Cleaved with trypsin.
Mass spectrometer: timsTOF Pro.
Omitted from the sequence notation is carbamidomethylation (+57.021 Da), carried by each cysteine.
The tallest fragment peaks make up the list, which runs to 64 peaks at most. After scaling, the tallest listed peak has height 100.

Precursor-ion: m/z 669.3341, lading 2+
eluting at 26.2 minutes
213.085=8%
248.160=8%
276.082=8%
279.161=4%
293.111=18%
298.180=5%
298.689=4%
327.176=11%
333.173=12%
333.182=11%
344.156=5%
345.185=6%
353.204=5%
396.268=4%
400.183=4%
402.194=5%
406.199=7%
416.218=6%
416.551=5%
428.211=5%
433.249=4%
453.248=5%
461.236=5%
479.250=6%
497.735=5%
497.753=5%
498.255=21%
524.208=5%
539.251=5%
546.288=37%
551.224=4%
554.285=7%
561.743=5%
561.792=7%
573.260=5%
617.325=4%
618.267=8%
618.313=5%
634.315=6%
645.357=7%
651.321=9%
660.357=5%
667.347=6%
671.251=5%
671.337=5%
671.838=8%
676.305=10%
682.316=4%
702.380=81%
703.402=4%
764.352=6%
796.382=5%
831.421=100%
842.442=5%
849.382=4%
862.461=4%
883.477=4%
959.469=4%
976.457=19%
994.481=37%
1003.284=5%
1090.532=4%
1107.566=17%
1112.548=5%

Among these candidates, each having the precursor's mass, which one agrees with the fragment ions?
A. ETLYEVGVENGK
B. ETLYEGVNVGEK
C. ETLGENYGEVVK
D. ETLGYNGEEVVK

The peptide is ETLYEGVNVGEK (B). Totals of matched b and y ions: 8 for A, 10 for B, 4 for C and 5 for D.

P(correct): 99%
Fragment annotation: {"333.173": "y3", "546.288": "y5", "645.357": "y6", "702.380": "y7", "831.421": "y8", "416.218": "y8++", "994.481": "y9", "497.753": "y9++", "1107.566": "y10", "554.285": "y10++", "976.457": "y9-H2O", "1090.532": "y10-NH3", "213.085": "b2-H2O", "618.267": "b5-H2O", "293.111": "internal-YE", "400.183": "internal-EGVN", "406.199": "internal-LYE"}